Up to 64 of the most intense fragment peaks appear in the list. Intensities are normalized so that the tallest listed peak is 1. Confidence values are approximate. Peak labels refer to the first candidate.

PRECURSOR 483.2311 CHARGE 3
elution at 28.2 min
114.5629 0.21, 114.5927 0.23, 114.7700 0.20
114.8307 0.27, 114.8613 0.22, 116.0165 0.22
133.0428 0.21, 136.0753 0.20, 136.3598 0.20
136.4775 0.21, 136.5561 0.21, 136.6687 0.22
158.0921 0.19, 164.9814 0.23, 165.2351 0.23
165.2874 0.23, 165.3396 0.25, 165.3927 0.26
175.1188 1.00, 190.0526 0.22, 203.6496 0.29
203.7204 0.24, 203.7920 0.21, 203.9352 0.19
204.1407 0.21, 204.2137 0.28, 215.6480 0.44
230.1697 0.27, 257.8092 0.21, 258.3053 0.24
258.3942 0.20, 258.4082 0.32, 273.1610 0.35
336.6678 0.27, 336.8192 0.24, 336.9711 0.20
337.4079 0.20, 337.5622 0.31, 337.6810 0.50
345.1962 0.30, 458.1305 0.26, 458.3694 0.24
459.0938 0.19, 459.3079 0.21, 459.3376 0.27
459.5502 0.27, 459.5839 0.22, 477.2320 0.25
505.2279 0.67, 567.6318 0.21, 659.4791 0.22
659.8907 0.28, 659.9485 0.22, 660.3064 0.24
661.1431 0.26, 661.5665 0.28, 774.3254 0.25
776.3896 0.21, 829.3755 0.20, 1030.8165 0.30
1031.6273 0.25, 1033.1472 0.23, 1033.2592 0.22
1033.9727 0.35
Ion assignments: y(1) +R = 175.1188 | y(3)++ +RV = 215.6480 | y(4)++ +D = 273.1610 | y(5)++ +E = 337.6810 | b(1) +(+229.16)-D = 345.1962 | b(2) +C(+57.02) = 505.2279 | b(5) +PGD = 774.3254 | y(1)-NH3 = 158.0921 | y(7)-NH3 = 829.3755 | parent-H2O+++ = 477.2320 | C(cam) immonium = 133.0428 | tag ion = 230.1697
Assignment: (+229.16)-DC(+57.02)PGDEDRVR
ID confidence: very high
PTMs: a TMT 6/10/11-plex tag on the N-terminus and carbamidomethylation on C2 | Formula: C54[13C]4H95N18[15N]O22S | Intensity explained: 27% | Backbone bonds with an ion: 6 of 9 | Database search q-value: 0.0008 | From protein: Coiled-coil domain-containing protein 22 (Ccdc22, Q9JIG7) | Location: 221-230 | Species: Mus musculus | Precursor neutral mass: 1446.671 Da

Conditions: The sample was obtained from Mus musculus. Sample conditions: material: primary lung fibroblasts; tmt channels: control, hypoosmotic, hyperosmotic, low temperature, high temperature (duplicates) mixed in one run. Proteins were cut into peptides with trypsin. Instrument: Q Exactive; fragmentation: HCD.